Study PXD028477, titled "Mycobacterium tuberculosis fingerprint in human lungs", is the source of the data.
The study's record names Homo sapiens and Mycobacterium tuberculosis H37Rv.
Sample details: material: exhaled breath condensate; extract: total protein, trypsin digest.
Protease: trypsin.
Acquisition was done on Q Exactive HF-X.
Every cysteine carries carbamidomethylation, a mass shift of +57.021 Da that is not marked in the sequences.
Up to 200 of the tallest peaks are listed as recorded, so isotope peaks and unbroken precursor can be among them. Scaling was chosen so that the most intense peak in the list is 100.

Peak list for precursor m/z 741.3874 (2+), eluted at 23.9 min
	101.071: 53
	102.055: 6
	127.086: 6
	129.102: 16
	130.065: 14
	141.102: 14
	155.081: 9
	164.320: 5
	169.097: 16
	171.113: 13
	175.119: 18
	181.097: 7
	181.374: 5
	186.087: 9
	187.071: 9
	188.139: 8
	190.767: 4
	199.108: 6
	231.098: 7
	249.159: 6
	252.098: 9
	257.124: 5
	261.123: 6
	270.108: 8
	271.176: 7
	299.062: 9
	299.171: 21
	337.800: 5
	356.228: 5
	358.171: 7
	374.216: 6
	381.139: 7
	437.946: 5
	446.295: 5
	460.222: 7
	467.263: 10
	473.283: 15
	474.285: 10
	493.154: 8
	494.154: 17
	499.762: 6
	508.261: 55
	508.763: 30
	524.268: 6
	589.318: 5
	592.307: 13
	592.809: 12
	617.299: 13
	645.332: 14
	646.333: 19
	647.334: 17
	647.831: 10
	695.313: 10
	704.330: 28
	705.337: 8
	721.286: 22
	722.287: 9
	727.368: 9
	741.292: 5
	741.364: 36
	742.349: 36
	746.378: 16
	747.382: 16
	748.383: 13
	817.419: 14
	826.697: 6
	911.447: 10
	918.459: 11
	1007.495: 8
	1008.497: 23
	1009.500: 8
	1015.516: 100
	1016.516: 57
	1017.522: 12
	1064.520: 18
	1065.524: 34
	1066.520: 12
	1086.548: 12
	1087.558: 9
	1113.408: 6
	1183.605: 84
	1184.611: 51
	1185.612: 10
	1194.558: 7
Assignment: LGQPAPTLSGGEAQR
Confidence: very strong
Mods: none
Formula: C62H104N20O22
Cleavages seen: 10 of 14
From protein: UvrABC system protein A (uvrA, P9WQK7)
Location: 836-850
Protein's organism: Mycobacterium tuberculosis
Neutral mass: 1480.760 Da
Order taken from the database: L1-G2, G10-E12, A13-Q14
Annotation: 101.071: imm Q, 102.055: imm E, 141.102: int PA-CO, 169.097: int PA, 171.113: b2, 175.119: y1, 181.097: int PT-H2O, 186.087: int GQ, 187.071: int GE, 199.108: int PT, 271.176: a3, 299.171: b3, 374.216: y3, 467.263: b5, 508.261: y10++, 508.763: y10++ M+1, 592.307: y12++, 592.809: y12++ M+1, 617.299: y6, 704.330: y7, 705.337: y7 M+1, 817.419: y8, 918.459: y9, 1015.516: y10, 1016.516: y10 M+1, 1017.522: y10 M+2, 1086.548: y11, 1087.558: y11 M+1, 1183.605: y12, 1184.611: y12 M+1, 1185.612: y12 M+2